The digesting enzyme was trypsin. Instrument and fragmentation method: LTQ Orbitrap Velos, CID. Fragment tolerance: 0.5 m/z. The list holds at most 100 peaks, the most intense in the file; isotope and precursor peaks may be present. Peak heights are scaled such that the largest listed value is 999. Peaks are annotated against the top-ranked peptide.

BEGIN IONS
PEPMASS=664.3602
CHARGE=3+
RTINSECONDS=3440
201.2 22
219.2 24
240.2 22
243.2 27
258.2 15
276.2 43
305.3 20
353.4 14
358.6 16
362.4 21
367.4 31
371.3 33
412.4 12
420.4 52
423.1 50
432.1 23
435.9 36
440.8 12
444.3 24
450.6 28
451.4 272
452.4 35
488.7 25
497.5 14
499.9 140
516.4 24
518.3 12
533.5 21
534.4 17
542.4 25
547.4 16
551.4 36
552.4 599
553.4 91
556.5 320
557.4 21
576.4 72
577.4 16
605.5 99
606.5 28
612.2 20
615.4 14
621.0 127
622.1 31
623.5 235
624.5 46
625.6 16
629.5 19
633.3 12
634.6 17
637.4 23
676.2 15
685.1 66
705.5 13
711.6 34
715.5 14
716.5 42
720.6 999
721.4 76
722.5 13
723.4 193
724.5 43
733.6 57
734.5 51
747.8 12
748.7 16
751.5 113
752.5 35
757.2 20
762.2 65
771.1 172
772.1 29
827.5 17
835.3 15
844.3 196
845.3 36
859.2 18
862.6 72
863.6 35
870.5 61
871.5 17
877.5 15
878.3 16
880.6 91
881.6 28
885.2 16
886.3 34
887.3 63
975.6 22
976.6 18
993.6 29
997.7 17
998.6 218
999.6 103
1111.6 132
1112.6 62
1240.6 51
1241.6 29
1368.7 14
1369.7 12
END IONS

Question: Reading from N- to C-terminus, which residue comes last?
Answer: K = lysine.

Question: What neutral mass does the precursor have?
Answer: Using (m/z − 1.00728) × 3, the mass is 1990.059 Da.

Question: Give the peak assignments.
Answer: 451.4 = y1 +K[+304.2054]; 552.4 = y2 +T; 623.5 = y3 +A; 751.5 = y4 +Q; 880.6 = y5 +E; 993.6 = y6 +I; 420.4 = b1 +[+304.2054]-D; 576.4 = b3 +GV; 723.4 = b4 +M[+15.9949]; 870.5 = b5 +F; 998.6 = b6 +Q; 499.9 = b6^2; 1111.6 = b7 +I; 556.5 = b7^2; 1240.6 = b8 +E; 621.0 = b8^2; 1368.7 = b9 +Q; 685.1 = b9^2; 720.6 = b10^2 +A; 771.1 = b11^2 +T; 605.5 = y3-H2O; 733.6 = y4-H2O; 862.6 = y5-H2O; 975.6 = y6-H2O; 452.4 = y1 isotope; 553.4 = y2 isotope; 577.4 = b3 isotope; 624.5 = y3 isotope; 724.5 = b4 isotope; 752.5 = y4 isotope; 871.5 = b5 isotope; 881.6 = y5 isotope; 999.6 = b6 isotope; 1112.6 = b7 isotope; 1241.6 = b8 isotope; 1369.7 = b9 isotope

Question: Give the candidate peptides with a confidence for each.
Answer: [+304.2054]-DGVM[+15.9949]FQIEQATK[+304.2054] [0.99]

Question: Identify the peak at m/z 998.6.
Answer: m/z 998.6 is b6: the first 6 residues (DGVMFQ), charge 1+.

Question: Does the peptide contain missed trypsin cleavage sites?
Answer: No missed sites.